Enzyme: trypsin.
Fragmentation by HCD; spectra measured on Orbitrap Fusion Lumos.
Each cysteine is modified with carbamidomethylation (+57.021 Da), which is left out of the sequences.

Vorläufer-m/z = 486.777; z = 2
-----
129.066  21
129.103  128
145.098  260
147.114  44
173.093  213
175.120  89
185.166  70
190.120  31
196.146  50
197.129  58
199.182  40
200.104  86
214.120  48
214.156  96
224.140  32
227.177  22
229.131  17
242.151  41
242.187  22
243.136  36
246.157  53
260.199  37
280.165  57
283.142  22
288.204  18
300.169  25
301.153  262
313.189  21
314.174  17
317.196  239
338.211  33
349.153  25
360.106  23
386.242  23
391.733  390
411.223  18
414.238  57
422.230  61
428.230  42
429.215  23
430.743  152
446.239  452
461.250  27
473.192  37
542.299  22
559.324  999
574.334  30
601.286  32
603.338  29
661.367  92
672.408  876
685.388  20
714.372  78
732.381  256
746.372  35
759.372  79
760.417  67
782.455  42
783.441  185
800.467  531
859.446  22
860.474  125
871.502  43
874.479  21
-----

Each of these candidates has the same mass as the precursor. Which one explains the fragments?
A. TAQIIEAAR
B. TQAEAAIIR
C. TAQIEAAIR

Choice A, TAQIIEAAR.

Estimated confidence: 99%
What each peak is:
* 559.32 = y5
* 672.41 = y6
* 800.47 = y7
* 446.24 = y4
* 391.73 = y7-H2O++
* 301.15 = b3
* 145.10 = a2
* 317.20 = y3
* 173.09 = b2
* 783.44 = y7-NH3
* 214.16 = internal QI-CO
* 175.12 = y1
* 200.10 = internal AQ
* 414.24 = b4
* 280.17 = y5++
* 246.16 = y2
* 871.50 = y8
* 782.46 = y7-H2O
* 428.23 = y4-H2O
* 242.15 = internal QI
* 199.18 = internal II-CO
* 243.14 = internal IE
* 300.17 = y3-NH3
* 386.24 = a4
* 429.22 = y4-NH3
* 227.18 = internal II
* 542.30 = y5-NH3
* 283.14 = b3-H2O
* 313.19 = internal AQI
* 229.13 = y2-NH3
* 314.17 = internal IEA